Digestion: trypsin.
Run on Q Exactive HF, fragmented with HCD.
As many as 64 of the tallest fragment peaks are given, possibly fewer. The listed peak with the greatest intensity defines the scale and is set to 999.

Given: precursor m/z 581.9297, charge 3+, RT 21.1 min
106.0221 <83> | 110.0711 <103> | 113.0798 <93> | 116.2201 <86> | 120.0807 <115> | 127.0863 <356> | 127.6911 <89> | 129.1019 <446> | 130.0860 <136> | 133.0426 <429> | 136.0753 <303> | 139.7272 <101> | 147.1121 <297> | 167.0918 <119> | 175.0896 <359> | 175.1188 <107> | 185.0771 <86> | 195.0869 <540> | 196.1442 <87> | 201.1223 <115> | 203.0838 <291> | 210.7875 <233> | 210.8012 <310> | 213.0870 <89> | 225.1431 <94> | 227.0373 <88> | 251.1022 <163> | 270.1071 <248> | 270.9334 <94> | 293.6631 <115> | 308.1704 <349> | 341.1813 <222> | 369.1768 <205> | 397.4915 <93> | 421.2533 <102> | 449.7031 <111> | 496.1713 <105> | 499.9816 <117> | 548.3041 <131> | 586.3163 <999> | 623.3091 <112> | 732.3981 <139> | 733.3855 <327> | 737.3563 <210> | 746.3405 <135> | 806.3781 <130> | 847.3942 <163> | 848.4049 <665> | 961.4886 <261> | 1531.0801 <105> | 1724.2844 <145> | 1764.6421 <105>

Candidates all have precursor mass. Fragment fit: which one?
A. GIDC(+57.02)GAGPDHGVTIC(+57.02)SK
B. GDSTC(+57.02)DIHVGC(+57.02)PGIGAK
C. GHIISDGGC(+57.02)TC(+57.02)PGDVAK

Choice C (GHIISDGGC(+57.02)TC(+57.02)PGDVAK). For the b and y ions, the match counts are 1 for A, 1 for B and 11 for C.

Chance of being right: 99%
Fragment ions: [(586.3163, "y6"), (195.0869, "b2"), (129.1019, "y1-18"), (133.0426, "imm(C(cam))"), (308.1704, "b3"), (147.1121, "y1"), (270.1071, "internal PGD"), (737.3563, "b8"), (369.1768, "b8^2+"), (847.3942, "y8"), (130.0860, "y1-17"), (746.3405, "y7"), (167.0918, "a2"), (201.1223, "y2-17"), (293.6631, "y6^2+"), (623.3091, "b6"), (110.0711, "imm(H)"), (421.2533, "b4")]